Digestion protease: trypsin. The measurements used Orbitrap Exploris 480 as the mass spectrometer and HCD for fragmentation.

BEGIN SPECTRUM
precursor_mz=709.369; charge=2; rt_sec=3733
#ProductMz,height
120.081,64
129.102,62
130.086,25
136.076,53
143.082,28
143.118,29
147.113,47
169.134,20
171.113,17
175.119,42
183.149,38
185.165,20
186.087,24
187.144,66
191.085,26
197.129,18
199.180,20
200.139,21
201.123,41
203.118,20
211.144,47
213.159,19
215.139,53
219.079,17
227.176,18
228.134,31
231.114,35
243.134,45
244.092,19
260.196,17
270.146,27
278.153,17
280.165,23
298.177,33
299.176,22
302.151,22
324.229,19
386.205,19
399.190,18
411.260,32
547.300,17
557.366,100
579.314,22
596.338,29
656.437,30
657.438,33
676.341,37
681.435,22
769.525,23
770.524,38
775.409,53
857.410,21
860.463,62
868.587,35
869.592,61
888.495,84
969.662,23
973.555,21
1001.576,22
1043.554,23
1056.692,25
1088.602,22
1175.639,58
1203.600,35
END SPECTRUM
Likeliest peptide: TLDDLPLAEFQR
Est. probability: 90%
Also possible: -
PTMs: none
Molecular formula: C63H100N16O21
Backbone bonds with an ion: 4 of 11
Neutral mass: 1416.723 Da
Order not shown by the fragments: T1-L2, P6-Q11
Identified fragments: 187.144 = a2, 120.081 = F immonium, 860.463 = y7, 215.139 = b2, 175.119 = y1, 1203.600 = y10, 973.555 = y8, 197.129 = b2-H2O
Probable second peptide in the scan: AGMTSVVLVPTVIK [z=2] - 147.113 = y1, 260.196 = y2, 557.366 = y5, 656.437 = y6, 769.525 = y7, 868.587 = y8